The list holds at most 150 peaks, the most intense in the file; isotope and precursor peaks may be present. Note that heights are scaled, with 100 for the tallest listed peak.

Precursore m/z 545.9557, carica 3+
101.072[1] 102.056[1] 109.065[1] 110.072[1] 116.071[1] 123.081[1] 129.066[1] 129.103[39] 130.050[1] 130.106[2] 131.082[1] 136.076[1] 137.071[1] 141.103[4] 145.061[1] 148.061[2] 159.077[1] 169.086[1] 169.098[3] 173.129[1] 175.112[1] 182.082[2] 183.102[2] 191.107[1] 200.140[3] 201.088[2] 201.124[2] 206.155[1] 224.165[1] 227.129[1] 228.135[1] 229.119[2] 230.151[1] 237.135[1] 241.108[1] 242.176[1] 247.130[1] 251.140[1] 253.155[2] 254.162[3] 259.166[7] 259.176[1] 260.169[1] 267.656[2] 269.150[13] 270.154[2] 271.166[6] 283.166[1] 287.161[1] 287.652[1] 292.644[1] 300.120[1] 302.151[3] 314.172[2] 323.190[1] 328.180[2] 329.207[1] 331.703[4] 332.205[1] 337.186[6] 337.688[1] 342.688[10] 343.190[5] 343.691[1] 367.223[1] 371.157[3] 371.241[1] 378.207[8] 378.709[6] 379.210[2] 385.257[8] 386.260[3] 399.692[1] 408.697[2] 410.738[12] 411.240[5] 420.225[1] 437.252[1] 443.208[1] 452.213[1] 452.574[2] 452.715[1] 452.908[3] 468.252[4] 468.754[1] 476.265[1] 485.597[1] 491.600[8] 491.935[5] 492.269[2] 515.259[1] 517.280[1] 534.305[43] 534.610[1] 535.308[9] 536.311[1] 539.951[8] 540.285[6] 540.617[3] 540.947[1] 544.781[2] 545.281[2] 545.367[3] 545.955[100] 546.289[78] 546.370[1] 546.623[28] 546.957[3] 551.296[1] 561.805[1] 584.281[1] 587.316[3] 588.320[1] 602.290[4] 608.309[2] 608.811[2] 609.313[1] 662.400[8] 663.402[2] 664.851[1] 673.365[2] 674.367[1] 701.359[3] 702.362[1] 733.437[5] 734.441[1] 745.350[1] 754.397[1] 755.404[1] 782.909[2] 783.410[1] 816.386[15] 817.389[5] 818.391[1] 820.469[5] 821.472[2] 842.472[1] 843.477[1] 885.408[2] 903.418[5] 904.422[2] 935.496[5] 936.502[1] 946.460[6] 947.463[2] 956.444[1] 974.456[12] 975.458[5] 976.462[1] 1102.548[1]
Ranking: {"AGTRESVDSAKPRVY": 0.99}
Calculated monoisotopic mass: 1634.8376 Da; Precursor mass error: +4.7 ppm; Bond coverage: 11 of 14; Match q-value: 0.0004; From protein: Vasopressin-neurophysin 2-copeptin (Avp, P35455); Protein positions: 154-168; Taxon: Mus musculus
Peak identities:
* 545.955 = parent(3+)
* 546.289 = parent(3+) isotope
* 534.305 = y4
* 546.623 = parent(3+) 2nd isotope
* 816.386 = b8
* 974.456 = b10
* 410.738 = y7(2+)
* 535.308 = y4 isotope
* 662.400 = y5
* 539.951 = parent-H2O(3+)
* 540.285 = parent-H2O(3+) isotope
* 946.460 = a10
* 903.418 = b9
* 733.437 = y6
* 411.240 = y7(2+) isotope
* 820.469 = y7
* 817.389 = b8 isotope
* 975.458 = b10 isotope
* 935.496 = y8
* 331.703 = y5(2+)
* 602.290 = b6
* 468.252 = y8(2+)
* 200.140 = internal AK
* 540.617 = parent-H2O(3+) 2nd isotope
* 701.359 = b7
* 546.957 = parent(3+) 3rd isotope
* 254.162 = internal PR
* 885.408 = b9-H2O
* 673.365 = a7
* 663.402 = y5 isotope
* 182.082 = y1
* 408.697 = b8(2+)
* 947.463 = a10 isotope
* 904.422 = b9 isotope
* 267.656 = y4(2+)
* 782.909 = y14(2+)
* 821.472 = y7 isotope
* 452.213 = b9(2+)
* 136.076 = Y immonium
* 323.190 = y5-NH3(2+)
* 956.444 = b10-H2O
* 332.205 = y5(2+) isotope
* 131.082 = internal GT-CO
* 399.692 = b8-H2O(2+)
* 936.502 = y8 isotope
* 540.947 = parent-H2O(3+) 3rd isotope
* 292.644 = b6-H2O(2+)
* 515.259 = b5
* 734.441 = y6 isotope
* 818.391 = b8 2nd isotope
* 437.252 = y3
* 443.208 = b9-H2O(2+)
* 584.281 = b6-H2O
* 159.077 = internal GT
* 536.311 = y4 2nd isotope
* 754.397 = y13(2+)
* 702.362 = b7 isotope
* 517.280 = y4-NH3
* 129.066 = b2
* 102.056 = E immonium
* 367.223 = y6(2+)
* 976.462 = b10 2nd isotope
* 783.410 = y14(2+) isotope
* 674.367 = a7 isotope
* 468.754 = y8(2+) isotope
* 101.072 = a2
* 1102.548 = b11
* 452.715 = b9(2+) isotope
* 420.225 = y3-NH3

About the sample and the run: The specimen is from Mus musculus. Recorded for this sample: material: brain; strain: C57BL/KS; genotype: Lepr db/+; health: lean control; time: age 15 weeks. Prep note: protease digestion skipped. Fragmentation: HCD.